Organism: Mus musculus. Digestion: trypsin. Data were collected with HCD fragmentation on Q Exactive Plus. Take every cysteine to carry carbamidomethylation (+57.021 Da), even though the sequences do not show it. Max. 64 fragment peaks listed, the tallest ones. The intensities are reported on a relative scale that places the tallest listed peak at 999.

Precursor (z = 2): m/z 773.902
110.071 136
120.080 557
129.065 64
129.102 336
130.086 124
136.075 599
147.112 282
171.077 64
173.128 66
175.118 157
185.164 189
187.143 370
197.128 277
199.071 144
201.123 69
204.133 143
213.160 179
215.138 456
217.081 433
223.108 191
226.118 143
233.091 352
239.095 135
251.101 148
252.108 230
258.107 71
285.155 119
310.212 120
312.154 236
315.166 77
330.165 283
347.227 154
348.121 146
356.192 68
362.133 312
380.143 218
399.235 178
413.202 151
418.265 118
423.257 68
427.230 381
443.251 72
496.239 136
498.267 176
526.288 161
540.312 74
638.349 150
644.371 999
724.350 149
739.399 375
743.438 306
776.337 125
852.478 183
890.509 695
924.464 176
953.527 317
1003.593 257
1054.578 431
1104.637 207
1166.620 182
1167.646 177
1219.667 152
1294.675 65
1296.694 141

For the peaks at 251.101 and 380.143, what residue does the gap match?
The peaks are 129.042 apart, matching glutamate (E) with residue mass 129.043.

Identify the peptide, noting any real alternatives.
YSELTTLTSQYIK
Confidence: 0.99

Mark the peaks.
129.102 (y1-H2O), 130.086 (y1-NH3), 136.075 (imm. Y), 147.112 (y1), 223.108 (a2), 233.091 (b2-H2O), 251.101 (b2), 312.154 (int SEL-H2O), 330.165 (int SEL), 362.133 (b3-H2O), 380.143 (b3), 423.257 (y3), 638.349 (y5), 739.399 (y6), 852.478 (y7), 953.527 (y8), 1054.578 (y9), 1167.646 (y10), 1296.694 (y11)